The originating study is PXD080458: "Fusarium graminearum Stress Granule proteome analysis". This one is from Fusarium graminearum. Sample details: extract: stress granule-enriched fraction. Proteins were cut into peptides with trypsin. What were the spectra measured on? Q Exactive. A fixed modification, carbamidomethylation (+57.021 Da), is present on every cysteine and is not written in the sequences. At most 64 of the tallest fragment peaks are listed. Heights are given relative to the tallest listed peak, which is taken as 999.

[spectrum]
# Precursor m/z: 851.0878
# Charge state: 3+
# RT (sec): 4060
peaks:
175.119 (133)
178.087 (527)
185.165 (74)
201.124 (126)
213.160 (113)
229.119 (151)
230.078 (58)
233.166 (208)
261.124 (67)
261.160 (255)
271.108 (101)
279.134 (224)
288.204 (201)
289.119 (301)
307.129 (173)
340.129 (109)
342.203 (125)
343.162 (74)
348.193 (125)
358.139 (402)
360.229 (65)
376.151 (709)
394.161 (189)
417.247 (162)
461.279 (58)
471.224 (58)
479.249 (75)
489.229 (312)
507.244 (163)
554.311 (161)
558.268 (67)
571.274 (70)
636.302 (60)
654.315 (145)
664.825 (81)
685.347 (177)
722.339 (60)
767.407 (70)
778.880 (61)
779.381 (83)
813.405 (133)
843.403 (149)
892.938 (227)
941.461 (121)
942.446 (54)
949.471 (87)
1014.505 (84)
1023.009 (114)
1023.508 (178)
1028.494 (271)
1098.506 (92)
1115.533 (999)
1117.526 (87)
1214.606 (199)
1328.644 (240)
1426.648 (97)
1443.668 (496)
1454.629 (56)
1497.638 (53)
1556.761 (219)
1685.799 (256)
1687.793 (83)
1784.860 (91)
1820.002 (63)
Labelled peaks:
175.12,y1
288.20,y2
417.25,y3
554.31,y4
685.35,y5
813.41,y6
941.46,y7
1028.49,y8
1115.53,y9
558.27,y9^2
1214.61,y10
1328.64,y11
664.83,y11^2
1443.67,y12
722.34,y12^2
1556.76,y13
778.88,y13^2
1685.80,y14
843.40,y14^2
1784.86,y15
892.94,y15^2
949.47,y16^2
1023.01,y17^2
307.13,b2
394.16,b3
507.24,b4
654.32,b5
767.41,b6
1098.51,y9-NH3
1426.65,y12-NH3
1014.51,y17-NH3^2
289.12,b2-H2O
376.15,b3-H2O
489.23,b4-H2O
636.30,b5-H2O
178.09,a1
279.13,a2
479.25,a4
185.17,int IV-CO
201.12,int SI
213.16,int IV
229.12,int VE
230.08,int DN
233.17,int IF-CO
261.16,int IF
342.20,int IVE
343.16,int IDN
348.19,int SIF
360.23,int FIV
461.28,int SIFI
779.38,y13^2+i
1023.51,y17^2+i
Potential peptides:
1. [Acetyl]-YTSIFIVEIDNVSSQQMHEIR: 90%
Mods: acetylation on the N-terminus
Precursor error: -0.3 ppm
Intensity explained: 89%
Backbone bonds with an ion: 19 of 20
Protein match: 60S acidic ribosomal protein P0 (FUG_LOCUS477282, A0A4U9EUQ8)
Protein positions: 21-41
Species: Gibberella zeae
Neutral mass: 2550.242 Da
Residues whose order the peaks leave open: Y1-T2